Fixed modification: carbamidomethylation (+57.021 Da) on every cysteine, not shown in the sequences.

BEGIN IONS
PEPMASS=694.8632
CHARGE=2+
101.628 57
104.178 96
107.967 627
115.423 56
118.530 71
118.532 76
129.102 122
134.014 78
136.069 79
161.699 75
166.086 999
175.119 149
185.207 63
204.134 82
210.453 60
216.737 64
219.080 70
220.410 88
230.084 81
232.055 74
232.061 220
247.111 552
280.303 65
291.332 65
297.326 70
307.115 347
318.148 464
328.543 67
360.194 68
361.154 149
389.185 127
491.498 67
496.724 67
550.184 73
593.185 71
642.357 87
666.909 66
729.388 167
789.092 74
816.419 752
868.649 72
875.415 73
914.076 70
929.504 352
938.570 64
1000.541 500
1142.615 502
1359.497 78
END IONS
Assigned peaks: 175.12 y1 | 642.36 y6 | 729.39 y7 | 816.42 y8 | 929.50 y9 | 1000.54 y10 | 1142.62 y12 | 247.11 b2 | 318.15 b3 | 389.19 b4 | 219.08 int M[Oxidation]A | 361.15 int M[Oxidation]AAA
ID: VM[Oxidation]AAALSSPVEAAR
Match confidence: 99%
Not ruled out: none
Monoisotopic mass: 1387.7130 Da
Mass error: -0.8 ppm
Share of listed intensity explained: 46%
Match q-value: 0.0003
Organism: Mus musculus
Neutral mass: 1387.712 Da
Stretches of unproven order: V1-M2, P9-A13

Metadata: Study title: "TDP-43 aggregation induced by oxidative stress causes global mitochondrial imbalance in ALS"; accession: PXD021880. Taxonomy: Mus musculus. Digest: trypsin. Instrument of acquisition: Q Exactive HF. Fragment m/z values are singly charged equivalents where a charge could be assigned, and as recorded otherwise.